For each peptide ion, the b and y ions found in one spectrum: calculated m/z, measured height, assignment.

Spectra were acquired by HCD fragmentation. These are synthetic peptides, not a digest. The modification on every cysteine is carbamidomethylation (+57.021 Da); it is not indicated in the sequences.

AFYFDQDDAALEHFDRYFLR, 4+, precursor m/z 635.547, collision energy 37
175.119 47 y1
219.113 59 b2
288.203 5 y2
377.722 12 y5++
382.176 13 b3
385.202 4 y8+++
435.271 3 y3
465.910 2 y10+++
489.589 5 y11+++
508.769 12 y7++
577.299 65 y8++
598.335 13 y4
641.820 36 y9++
698.362 62 y10++
733.881 53 y11++
754.436 30 y5
769.399 100 y12++
826.913 74 y13++
884.426 75 y14++
948.455 35 y15++
1005.969 64 y16++
1079.503 13 y17++

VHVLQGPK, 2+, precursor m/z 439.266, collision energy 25
147.113 2 y1
237.135 60 b2
244.166 5 y2
301.187 10 y3
317.687 1 b6++
336.203 17 b3
366.214 1 b7++
389.732 100 y7++
429.246 5 y4
449.287 2 b4
542.330 23 y5
577.346 3 b5
634.367 6 b6
641.398 89 y6
731.420 1 b7
778.457 4 y7

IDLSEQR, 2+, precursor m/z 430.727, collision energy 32
175.119 14 y1
229.118 31 b2
303.178 28 y2
316.672 1 y5++
342.202 1 b3
432.220 12 y3
519.252 58 y4
632.336 89 y5
686.336 1 b6
747.363 100 y6